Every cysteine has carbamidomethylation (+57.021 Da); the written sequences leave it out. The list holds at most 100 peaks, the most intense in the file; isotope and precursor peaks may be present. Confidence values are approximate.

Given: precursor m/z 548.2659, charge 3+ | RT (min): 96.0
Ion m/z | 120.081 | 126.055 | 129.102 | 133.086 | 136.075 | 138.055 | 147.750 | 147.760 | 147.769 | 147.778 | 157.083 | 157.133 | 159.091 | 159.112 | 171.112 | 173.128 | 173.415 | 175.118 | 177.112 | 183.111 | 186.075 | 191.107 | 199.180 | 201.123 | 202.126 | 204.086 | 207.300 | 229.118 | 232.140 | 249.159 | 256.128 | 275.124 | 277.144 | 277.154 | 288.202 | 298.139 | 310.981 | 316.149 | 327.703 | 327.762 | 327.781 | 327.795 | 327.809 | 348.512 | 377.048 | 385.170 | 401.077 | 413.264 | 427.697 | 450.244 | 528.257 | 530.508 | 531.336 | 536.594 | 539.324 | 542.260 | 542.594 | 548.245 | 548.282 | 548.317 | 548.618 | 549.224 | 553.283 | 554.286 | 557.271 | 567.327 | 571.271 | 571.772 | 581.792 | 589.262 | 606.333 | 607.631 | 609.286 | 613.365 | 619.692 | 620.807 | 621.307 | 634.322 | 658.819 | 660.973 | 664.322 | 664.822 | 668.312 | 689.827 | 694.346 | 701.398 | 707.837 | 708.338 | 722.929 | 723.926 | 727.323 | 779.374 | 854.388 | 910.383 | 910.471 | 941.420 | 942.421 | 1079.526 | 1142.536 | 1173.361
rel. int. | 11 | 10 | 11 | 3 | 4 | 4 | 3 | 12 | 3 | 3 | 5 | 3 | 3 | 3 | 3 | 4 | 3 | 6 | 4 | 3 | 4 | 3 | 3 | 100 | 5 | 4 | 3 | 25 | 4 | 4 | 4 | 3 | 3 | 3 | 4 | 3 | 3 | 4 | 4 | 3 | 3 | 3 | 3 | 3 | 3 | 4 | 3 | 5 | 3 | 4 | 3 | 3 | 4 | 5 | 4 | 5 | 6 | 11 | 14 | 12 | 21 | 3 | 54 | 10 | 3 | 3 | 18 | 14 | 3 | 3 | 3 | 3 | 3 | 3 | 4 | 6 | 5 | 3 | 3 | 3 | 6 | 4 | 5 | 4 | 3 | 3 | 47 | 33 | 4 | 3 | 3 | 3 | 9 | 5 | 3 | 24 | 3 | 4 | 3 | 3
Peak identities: y1 +R (175.118), y2 +G (232.140), y5 +PSH (553.283), y5++ (277.144), y6 +D (668.312), y7 +W (854.388), y7++ (427.697), y8 +S (941.420), y10++ +SL (571.271), y11++ +V (620.807), y12++ +S (664.322), y13++ +S (707.837), b2 +DL (229.118), b3 +S (316.149), b3-H2O (298.139), b4-H2O (385.170), a2 (201.123), p-H2O+++ (542.260), p-NH3+++ (542.594), Imm-W (159.091), a2 M+1 (202.126), y5 M+1 (554.286), y10++ M+1 (571.772), y11++ M+1 (621.307), y12++ M+1 (664.822), y13++ M+1 (708.338), y8 M+1 (942.421)
Likeliest peptide: DLSSVSLSWDPSHGR 0.99
Mods: none
Molecular formula: C70H107N21O25
Theoretical neutral mass: 1641.7747 Da
Precursor mass error: +0.7 ppm
Share of listed intensity explained: 56%
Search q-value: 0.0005
From protein: GON-4-like protein (GON4L, Q3T8J9)
Order taken from the database: D1-L2, S6-L7, P11-H13

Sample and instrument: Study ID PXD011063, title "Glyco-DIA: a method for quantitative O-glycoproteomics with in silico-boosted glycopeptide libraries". The sample analysed here came from Homo sapiens. Sample details: material: cells; extract: tryptic digest, VVA lectin enrichment (Tn glycopeptides). The peptides come from proteins digested with trypsin. Acquired on Orbitrap Fusion with HCD.